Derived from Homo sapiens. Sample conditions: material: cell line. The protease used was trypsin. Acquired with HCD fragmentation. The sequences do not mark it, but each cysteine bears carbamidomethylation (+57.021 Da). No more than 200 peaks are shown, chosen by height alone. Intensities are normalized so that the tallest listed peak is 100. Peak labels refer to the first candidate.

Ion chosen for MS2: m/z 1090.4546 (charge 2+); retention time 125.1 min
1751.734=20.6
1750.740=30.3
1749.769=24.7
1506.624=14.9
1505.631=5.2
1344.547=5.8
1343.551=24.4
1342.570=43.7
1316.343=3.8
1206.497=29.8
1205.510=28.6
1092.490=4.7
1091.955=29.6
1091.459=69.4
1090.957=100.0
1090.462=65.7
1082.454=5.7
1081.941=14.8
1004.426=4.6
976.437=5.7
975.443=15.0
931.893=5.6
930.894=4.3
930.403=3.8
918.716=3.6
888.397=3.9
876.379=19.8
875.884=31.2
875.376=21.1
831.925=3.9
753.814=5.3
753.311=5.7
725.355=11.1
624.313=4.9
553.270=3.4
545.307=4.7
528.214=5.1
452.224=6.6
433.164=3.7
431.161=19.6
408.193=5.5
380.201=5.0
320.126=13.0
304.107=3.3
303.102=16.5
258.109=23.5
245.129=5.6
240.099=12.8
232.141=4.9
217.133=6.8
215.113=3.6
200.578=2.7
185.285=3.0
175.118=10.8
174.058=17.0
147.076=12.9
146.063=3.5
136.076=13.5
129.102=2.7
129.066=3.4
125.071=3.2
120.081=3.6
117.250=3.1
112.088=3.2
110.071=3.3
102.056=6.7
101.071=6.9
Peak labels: 175.118 is y_1, 232.141 is y_2, 452.224 is y_4, 553.270 is y_5, 624.313 is y_6, 725.355 is y_7, 975.443 is y_9, 1205.510 is y_11, 1342.570 is y_12, 1505.631 is y_13, 753.311 is y_13++, 1749.769 is y_15, 875.376 is y_15++, 174.058 is b_1, 303.102 is b_2, 431.161 is b_3, 528.214 is b_4, 215.113 is y_2-NH3, 930.403 is y_16-H2O++, 930.894 is y_16-NH3++, 146.063 is a_1, 1081.941 is parent-NH3++, 1090.462 is parent++, 217.133 is int(PF-CO), 240.099 is int(EQ-H2O), 245.129 is int(PF), 258.109 is int(EQ), 408.193 is int(PFY), 101.071 is imm. Q, 102.056 is imm. E, 110.071 is imm. H, 112.088 is imm. R-NH3, 120.081 is imm. F, 136.076 is imm. Y, 304.107 is b_2 M+1, 753.814 is y_13++ M+1, 875.884 is y_15++ M+1, 876.379 is y_15++ M+2, 1090.957 is parent++ M+1, 1091.459 is parent++ M+2, 1091.955 is parent++ M+3
Best match: (+42.01)-MEQPFYHDDSYTATGYGR
Estimated confidence: near certain
Theoretical neutral mass: 2178.8953 Da
Taxon: Homo sapiens